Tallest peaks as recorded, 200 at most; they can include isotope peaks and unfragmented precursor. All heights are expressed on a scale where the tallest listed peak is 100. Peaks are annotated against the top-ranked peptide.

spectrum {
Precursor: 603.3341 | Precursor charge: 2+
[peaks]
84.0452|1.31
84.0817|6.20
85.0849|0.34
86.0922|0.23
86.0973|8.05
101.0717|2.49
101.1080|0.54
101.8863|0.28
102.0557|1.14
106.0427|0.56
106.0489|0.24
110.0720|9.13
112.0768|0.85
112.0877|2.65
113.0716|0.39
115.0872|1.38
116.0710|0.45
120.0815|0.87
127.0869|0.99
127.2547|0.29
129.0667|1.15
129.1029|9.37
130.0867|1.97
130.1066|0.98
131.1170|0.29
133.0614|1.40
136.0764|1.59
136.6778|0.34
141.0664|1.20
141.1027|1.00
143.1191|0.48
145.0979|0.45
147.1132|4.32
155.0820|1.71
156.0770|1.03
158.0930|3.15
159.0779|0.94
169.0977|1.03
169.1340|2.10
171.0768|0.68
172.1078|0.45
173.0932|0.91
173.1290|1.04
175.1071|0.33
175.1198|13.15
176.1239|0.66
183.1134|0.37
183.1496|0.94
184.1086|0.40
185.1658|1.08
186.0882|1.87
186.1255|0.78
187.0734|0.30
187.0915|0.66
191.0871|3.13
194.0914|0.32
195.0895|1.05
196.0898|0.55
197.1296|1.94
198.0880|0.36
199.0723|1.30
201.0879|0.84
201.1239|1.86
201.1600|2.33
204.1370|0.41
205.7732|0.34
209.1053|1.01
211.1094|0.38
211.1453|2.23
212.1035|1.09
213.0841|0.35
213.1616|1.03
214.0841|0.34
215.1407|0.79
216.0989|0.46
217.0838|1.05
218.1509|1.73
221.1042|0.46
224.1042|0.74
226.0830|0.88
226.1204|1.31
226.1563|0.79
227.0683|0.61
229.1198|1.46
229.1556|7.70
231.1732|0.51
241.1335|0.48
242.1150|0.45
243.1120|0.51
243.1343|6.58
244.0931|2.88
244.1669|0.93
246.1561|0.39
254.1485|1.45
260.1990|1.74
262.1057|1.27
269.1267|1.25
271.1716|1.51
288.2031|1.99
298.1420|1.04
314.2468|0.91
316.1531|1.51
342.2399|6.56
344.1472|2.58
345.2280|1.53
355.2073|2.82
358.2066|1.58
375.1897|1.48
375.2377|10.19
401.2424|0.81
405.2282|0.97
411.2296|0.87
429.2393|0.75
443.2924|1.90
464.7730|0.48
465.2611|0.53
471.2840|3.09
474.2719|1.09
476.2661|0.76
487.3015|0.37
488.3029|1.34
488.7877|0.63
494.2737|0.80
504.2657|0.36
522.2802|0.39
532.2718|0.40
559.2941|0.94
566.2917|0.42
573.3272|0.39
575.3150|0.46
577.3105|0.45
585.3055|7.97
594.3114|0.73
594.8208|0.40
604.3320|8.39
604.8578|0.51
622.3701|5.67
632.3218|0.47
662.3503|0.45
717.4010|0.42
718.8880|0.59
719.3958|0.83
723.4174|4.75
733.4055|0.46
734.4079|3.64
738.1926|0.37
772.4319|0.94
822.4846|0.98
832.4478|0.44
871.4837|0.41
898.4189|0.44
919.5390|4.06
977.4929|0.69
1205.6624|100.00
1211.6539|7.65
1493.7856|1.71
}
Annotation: Imm-K-NH3 (84.0817) | Imm-K-NH3 iso1 (85.0849) | a(2) (101.0717) | Imm-K (101.1080) | Imm-H (110.0720) | b(2) (129.0667) | y(1)-H2O (129.1029) | y(1)-NH3 (130.0867) | y(1)-H2O iso1 (130.1066) | y(1) (147.1132) | y(2)-NH3 (201.1239) | b(3)-H2O (212.1035) | y(2) (218.1509) | b(4)-H2O (269.1267) | y(3) (355.2073) | y(10) 2+ (488.7877) | b(7)-H2O (566.2917) | prec-NH3 2+ (594.8208) | y(6) (622.3701) | y(7) (723.4174) | y(8) (822.4846) | y(9) (919.5390) | prec (1205.6624)
Suggested sequence: AGTGPVTPAVHAK - 90%
Molecular formula: C53H88N16O16
Calculated mass: 1204.6564 Da
Precursor error: -2.3 ppm
Intensity explained: 45%
Bonds covered: 9 of 12
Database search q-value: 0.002
Protein match: DUF5107 domain-containing protein (SRIMR7_07075, A0ABY3YV89)
Residues: 641-653
Organism: Streptomyces rimosus
Order not fixed by the main ion series: A1-G2, P8-V10

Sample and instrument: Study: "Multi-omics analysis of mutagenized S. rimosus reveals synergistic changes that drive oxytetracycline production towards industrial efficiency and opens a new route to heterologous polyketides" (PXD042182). The analysed material came from Streptomyces rimosus subsp. rimosus. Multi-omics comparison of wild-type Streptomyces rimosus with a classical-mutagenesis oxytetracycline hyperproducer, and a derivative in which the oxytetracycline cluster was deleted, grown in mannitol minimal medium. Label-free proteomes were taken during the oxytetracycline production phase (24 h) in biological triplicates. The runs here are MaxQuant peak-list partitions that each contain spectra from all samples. Sample conditions: material: cells. Proteolysis: trypsin. The peptides were measured on Q Exactive HF. Peaks come from MaxQuant's processed lists, in which most multiply charged fragments are given as 1+.